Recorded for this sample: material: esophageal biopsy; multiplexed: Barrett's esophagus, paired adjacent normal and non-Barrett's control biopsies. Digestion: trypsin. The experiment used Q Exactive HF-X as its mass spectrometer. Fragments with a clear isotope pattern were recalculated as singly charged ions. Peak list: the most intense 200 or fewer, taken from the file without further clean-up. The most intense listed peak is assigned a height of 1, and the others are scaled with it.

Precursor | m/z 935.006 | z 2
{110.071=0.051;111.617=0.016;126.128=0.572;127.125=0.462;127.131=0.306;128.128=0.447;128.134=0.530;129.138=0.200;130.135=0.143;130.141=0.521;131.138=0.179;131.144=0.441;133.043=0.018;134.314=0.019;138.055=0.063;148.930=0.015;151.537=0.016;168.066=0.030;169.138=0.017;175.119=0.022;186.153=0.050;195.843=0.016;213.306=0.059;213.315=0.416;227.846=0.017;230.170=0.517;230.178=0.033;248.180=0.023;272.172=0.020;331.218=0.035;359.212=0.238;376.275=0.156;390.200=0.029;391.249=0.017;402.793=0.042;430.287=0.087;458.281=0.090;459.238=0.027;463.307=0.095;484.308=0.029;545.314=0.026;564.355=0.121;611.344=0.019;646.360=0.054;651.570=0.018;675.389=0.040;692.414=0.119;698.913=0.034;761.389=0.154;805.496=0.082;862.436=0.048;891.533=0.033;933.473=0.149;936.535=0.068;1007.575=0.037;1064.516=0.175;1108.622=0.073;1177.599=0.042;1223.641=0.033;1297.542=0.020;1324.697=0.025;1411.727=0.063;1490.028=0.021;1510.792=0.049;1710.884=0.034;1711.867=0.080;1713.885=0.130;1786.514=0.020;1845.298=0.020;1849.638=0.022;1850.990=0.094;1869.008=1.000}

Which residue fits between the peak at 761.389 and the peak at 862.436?
A gap of 101.047 fits threonine (T), residue mass 101.048.

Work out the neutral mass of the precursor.
1867.997 Da. Working: subtract the proton mass 1.00728 from the m/z, then multiply by 2.

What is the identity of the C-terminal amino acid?
K, lysine.

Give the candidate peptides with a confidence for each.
{"(+229.16)-EVSTN(+0.98)TAMIQTSK(+229.16)": "firm, 99%"}

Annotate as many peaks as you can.
126.128: tag reporter, 127.125: tag reporter, 127.131: tag reporter, 128.128: tag reporter, 128.134: tag reporter, 129.138: tag reporter, 130.135: tag reporter, 130.141: tag reporter, 131.138: tag reporter, 131.144: tag reporter, 230.170: whole tag, 331.218: a1+, 359.212: b1+, 376.275: y1+, 430.287: a2+, 458.281: b2+, 463.307: y2+, 545.314: b3+, 564.355: y3+, 646.360: b4+, 675.389: y4-NH3+, 692.414: y4+, 761.389: b5+, 805.496: y5+, 862.436: b6+, 1007.575: y7+, 1064.516: b8+, 1108.622: y8+, 1177.599: b9+, 1223.641: y9+, 1324.697: y10+, 1411.727: y11+, 1510.792: y12+, 1869.008: prec+

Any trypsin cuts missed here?
None were missed.

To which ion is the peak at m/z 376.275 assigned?
m/z 376.275: y1+, the last residue (K), charge 1+.

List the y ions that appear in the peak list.
y1, y2, y3, y4, y5, y7, y8, y9, y10, y11 and y12.